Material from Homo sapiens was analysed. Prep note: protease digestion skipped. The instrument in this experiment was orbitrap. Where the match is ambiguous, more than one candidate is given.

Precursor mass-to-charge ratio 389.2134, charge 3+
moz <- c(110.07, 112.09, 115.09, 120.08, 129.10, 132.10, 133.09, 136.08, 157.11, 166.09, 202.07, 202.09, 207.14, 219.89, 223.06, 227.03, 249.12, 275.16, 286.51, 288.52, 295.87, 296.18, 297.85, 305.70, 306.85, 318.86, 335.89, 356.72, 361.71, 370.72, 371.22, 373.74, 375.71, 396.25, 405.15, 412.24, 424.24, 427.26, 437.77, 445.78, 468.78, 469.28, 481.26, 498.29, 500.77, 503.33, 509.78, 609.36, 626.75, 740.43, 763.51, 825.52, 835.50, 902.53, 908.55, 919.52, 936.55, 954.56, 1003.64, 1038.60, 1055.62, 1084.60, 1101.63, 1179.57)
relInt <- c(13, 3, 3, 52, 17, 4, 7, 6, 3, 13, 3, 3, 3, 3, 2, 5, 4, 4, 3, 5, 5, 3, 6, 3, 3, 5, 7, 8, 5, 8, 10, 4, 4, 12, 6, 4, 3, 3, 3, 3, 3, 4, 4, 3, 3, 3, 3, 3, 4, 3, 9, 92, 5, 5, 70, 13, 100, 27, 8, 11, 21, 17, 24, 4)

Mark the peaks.
936.55 b8-CH4SO | 120.08 Imm-F | 166.09 y1 | 370.72 b6 2+ | 361.71 b6-H2O 2+ | 835.50 b7-H2O | 249.12 y2-CH4SO | 481.26 b4-NH3 | 157.11 b2 2+ | 296.18 b2-NH3 | 609.36 b5-NH3 | 424.24 b3-NH3 | 112.09 Imm-R-NH3 | 427.26 b7 2+ | 500.77 b8 2+ | 498.29 b4 | 740.43 b6

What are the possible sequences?
RRQGKNLM(ox)F
Confidence: confident, 99%